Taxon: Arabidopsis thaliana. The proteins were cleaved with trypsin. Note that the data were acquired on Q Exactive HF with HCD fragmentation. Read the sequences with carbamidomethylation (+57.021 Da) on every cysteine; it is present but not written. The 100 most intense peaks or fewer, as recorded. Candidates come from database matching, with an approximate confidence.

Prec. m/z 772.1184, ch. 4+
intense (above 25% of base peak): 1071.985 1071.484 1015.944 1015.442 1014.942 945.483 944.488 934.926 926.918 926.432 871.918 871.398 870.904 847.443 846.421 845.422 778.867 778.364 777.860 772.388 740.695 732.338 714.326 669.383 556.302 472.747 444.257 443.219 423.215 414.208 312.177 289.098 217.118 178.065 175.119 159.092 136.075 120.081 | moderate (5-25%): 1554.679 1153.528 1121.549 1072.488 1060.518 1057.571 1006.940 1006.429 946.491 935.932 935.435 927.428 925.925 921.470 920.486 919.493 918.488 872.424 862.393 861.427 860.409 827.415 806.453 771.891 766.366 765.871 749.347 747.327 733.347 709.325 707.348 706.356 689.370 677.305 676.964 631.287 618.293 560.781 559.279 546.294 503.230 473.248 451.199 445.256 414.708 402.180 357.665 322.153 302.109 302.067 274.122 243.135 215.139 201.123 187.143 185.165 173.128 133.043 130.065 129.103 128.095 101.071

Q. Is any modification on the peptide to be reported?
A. No modifications to list.

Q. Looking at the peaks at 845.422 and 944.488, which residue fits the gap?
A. The distance between the peaks is 99.066, which fits the residue mass of valine (V), 99.068.

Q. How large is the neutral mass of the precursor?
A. Evaluating 4 × (m/z − 1.00728) gives 3084.444 Da.

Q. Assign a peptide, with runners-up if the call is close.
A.
1. CKDVGATLVICQWGFDDEANHLLMHR [very strong]

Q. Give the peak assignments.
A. y14++ at 870.904 | y13++ at 777.860 | y13++ M+1 at 778.364 | y14++ M+1 at 871.398 | b8 at 845.422 | b9 at 944.488 | y16++ at 1014.942 | y1 at 175.119 | y16++ M+1 at 1015.442 | y17++ M+1 at 1071.985 | b8-H2O++ at 414.208 | b8++ at 423.215 | b7 at 732.338 | b8 M+1 at 846.421 | b9++ at 472.747 | internal CQ at 289.098 | y17++ at 1071.484 | y4 at 556.302 | y3 at 443.219 | y16++ M+2 at 1015.944 | immonium W at 159.092 | y13++ M+2 at 778.867 | b9 M+1 at 945.483 | y15++ at 934.926 | b7-H2O at 714.326 | y5 at 669.383 | immonium F at 120.081 | y2 at 312.177 | internal IC at 274.122 | y16-NH3++ at 1006.429 | y16+++ at 676.964 | y17++ M+2 at 1072.488 | a1 at 133.043 | b7-H2O++ at 357.665 | y10++ at 618.293 | b8-H2O at 827.415 | b10 at 1057.571 | y12++ at 749.347 | b16++ at 925.925 | y15++ M+1 at 935.435 | b6 at 631.287 | internal ICQ at 402.180 | y14-NH3++ at 862.393 | y6 at 806.453 | internal TL at 215.139 | b4 at 503.230 | b8-H2O++ M+1 at 414.708 | b9 M+2 at 946.491 | immonium Q at 101.071 | b9++ M+1 at 473.248 | b7 M+1 at 733.347 | y9++ at 560.781 | internal TL-CO at 187.143 | y15++ M+2 at 935.932

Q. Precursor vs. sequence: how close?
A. The theoretical m/z is 772.1165, which gives an error of +2.5 ppm.